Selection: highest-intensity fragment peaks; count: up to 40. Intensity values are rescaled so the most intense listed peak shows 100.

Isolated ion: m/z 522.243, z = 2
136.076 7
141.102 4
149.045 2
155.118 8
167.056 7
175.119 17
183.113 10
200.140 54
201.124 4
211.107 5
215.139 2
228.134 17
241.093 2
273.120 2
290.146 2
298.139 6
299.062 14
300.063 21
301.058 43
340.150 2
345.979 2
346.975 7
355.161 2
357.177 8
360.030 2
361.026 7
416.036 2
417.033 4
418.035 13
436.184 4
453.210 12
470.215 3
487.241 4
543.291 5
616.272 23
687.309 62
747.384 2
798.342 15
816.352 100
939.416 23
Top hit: NLEAYYDR, probability 99%
Cleavages seen: 6 of 7
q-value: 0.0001
Measured neutral mass: 1042.471 Da
Peak labels: {"136.076": "imm Y", "175.119": "y1", "200.140": "a2", "211.107": "b2-NH3", "228.134": "b2", "273.120": "y2-NH3", "290.146": "y2", "340.150": "b3-NH3", "357.177": "b3", "436.184": "y3-NH3", "453.210": "y3", "616.272": "y4", "687.309": "y5", "798.342": "y6-H2O", "816.352": "y6"}

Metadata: Species listed for the study: Spodoptera frugiperda and Trichoplusia ni. Recorded for this sample: strain: High Five; material: cells; extract: tryptic peptides, high pH reversed-phase prefractionated; method: MaxQuant Andromeda peak list, HCD FTMS. Proteolysis was carried out with trypsin. Charge deconvolution was applied to those fragments whose charge was readable.